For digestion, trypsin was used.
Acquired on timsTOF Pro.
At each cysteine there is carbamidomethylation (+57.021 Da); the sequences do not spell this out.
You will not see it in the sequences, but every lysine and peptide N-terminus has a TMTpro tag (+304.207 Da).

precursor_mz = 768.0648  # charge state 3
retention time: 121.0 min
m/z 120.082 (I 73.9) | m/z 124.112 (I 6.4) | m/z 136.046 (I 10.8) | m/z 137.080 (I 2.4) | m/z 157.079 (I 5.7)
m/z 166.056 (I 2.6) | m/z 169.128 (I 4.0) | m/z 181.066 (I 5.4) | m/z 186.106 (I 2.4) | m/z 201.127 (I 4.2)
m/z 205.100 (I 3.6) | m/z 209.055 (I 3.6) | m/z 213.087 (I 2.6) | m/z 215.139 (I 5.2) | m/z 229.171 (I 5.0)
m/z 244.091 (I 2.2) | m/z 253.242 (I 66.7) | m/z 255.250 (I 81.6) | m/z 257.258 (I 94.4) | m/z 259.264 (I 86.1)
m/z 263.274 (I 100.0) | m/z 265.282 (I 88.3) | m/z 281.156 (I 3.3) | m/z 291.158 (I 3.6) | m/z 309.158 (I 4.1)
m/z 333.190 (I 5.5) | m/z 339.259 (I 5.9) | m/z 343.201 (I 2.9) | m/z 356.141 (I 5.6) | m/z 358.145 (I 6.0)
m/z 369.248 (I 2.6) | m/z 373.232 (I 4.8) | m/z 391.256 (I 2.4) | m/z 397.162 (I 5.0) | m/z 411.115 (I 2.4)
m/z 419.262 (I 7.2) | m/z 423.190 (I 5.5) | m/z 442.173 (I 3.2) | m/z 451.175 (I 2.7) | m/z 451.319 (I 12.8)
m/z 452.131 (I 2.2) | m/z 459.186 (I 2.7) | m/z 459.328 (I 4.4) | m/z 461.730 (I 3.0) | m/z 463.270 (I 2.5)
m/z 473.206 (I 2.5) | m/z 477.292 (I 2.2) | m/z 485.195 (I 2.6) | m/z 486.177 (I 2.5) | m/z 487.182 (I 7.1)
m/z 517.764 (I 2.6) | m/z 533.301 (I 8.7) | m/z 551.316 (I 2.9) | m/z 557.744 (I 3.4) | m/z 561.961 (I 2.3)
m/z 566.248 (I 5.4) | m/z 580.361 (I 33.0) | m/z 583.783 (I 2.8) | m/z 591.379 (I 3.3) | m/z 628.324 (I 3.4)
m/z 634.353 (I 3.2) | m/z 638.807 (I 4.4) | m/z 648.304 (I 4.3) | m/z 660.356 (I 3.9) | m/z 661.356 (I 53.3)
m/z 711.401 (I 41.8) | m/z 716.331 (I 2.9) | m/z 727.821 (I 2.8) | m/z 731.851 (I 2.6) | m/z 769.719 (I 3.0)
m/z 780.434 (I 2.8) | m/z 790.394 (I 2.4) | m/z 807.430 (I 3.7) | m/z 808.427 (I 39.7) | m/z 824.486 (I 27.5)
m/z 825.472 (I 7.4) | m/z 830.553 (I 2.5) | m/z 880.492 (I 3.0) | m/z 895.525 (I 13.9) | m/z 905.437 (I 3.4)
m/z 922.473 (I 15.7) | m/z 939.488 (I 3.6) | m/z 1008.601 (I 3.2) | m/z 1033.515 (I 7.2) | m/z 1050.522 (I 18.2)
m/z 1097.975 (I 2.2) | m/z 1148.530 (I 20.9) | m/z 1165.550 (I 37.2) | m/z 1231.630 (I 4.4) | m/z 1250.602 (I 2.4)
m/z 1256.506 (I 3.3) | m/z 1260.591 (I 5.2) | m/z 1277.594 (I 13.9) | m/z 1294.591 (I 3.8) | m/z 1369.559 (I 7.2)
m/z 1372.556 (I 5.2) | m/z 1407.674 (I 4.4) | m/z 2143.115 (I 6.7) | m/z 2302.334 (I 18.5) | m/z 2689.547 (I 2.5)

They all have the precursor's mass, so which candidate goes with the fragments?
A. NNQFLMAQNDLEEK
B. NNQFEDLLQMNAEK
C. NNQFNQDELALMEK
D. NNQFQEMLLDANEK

C

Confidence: highly likely
Ions assigned: 120.08 = imm(F); 661.36 = b3; 711.40 = y3; 808.43 = b4; 1165.55 = b7; 580.36 = y2; 824.49 = y4; 1148.53 = b7-NH3; 1050.52 = b6; 922.47 = b5; 895.53 = y5; 451.32 = y1; 533.30 = b2; 419.26 = b1; 1033.52 = b6-NH3; 1407.67 = b9; 1294.59 = b8; 905.44 = b5-NH3; 1008.60 = y6; 780.43 = a4; 391.26 = a1